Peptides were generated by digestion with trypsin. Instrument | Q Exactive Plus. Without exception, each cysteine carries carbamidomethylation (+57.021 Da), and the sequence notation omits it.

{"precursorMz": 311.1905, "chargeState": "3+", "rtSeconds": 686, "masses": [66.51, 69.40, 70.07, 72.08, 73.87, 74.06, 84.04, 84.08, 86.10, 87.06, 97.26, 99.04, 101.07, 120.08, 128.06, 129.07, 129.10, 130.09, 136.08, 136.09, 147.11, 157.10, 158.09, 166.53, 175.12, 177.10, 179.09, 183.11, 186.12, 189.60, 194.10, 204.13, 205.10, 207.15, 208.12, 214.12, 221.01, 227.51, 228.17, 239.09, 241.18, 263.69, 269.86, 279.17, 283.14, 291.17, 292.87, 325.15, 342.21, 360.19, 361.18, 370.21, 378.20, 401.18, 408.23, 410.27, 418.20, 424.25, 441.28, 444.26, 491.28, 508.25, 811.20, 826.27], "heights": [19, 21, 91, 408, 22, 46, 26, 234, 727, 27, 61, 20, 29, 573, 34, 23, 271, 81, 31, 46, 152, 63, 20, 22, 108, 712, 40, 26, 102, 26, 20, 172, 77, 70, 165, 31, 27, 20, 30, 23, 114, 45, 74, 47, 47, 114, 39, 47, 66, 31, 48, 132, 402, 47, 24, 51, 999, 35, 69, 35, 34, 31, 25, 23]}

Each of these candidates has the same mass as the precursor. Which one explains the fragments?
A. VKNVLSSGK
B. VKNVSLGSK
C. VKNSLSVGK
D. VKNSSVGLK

Best fit: A
How many b and y ions does each candidate match? 10 for A, 7 for B, 5 for C and 4 for D.

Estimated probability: 99%
Ion assignments:
| m/z | ion |
|---|---|
| 72.08 | immonium V |
| 74.06 | y1²⁺ |
| 84.08 | immonium K-NH3 |
| 86.10 | immonium L/I |
| 87.06 | immonium N |
| 129.10 | y1-H2O |
| 130.09 | y1-NH3 |
| 147.11 | y1 |
| 186.12 | y2-H2O |
| 189.60 | y4²⁺ |
| 204.13 | y2 |
| 228.17 | b2 |
| 291.17 | y3 |
| 342.21 | b3 |
| 360.19 | y4-H2O |
| 378.20 | y4 |
| 408.23 | y8-NH3²⁺ |
| 424.25 | b4-NH3 |
| 441.28 | b4 |
| 491.28 | y5 |